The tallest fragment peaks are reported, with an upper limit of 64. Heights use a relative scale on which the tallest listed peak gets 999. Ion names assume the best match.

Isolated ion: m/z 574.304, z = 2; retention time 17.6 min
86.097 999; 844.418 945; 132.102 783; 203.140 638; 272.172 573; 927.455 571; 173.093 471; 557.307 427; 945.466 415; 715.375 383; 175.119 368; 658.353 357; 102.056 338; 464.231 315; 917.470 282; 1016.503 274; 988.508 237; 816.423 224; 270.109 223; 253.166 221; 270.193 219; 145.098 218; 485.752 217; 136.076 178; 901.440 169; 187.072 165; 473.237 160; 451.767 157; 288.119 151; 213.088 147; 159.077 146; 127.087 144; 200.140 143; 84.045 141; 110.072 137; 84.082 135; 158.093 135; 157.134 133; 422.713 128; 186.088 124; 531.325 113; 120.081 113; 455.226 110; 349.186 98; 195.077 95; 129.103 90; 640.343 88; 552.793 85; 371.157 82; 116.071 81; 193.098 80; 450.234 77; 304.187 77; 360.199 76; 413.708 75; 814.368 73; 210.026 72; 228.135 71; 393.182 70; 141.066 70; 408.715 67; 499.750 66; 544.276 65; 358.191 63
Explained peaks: 86.097: imm. L/I | 844.418: b8 | 132.102: y1 | 203.140: y2 | 927.455: b9-H2O | 173.093: int(TA) | 557.307: b5 | 945.466: b9 | 715.375: b7 | 658.353: b6 | 102.056: imm. E | 464.231: b9-H2O++ | 917.470: a9 | 1016.503: b10 | 988.508: a10 | 816.423: a8 | 270.109: int(TGE-H2O) | 253.166: b2-NH3 | 270.193: b2 | 145.098: int(TA-CO) | 187.072: int(GE) | 473.237: b9++ | 288.119: int(TGE) | 159.077: int(TG) | 84.045: imm. E-H2O | 422.713: b8++ | 349.186: b7-H2O++ | 640.343: b6-H2O | 304.187: y3 | 413.708: b8-H2O++ | 141.066: int(TG-H2O) | 499.750: b10-H2O++ | 358.191: b7++
First choice: IRTGETGETAL, high, 99%
Modified residues: none | Chemical formula: C47H82N14O19 | Share of listed intensity explained: 70% | Bonds covered: 7 of 10 | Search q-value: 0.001 | Protein: Nitrogen assimilation regulatory protein for GlnL, GlnE, and AmtB (glnK, A0A0S4KSL5) | Protein positions: 102-112 | Precursor neutral mass: 1146.593 Da | Order not fixed by the main ion series: I1-R2, T3-E5

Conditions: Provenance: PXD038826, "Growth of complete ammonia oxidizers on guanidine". Species: Candidatus Nitrospira inopinata. Proteins were digested with trypsin. Fragmentation was carried out by HCD, with Q Exactive HF as the instrument.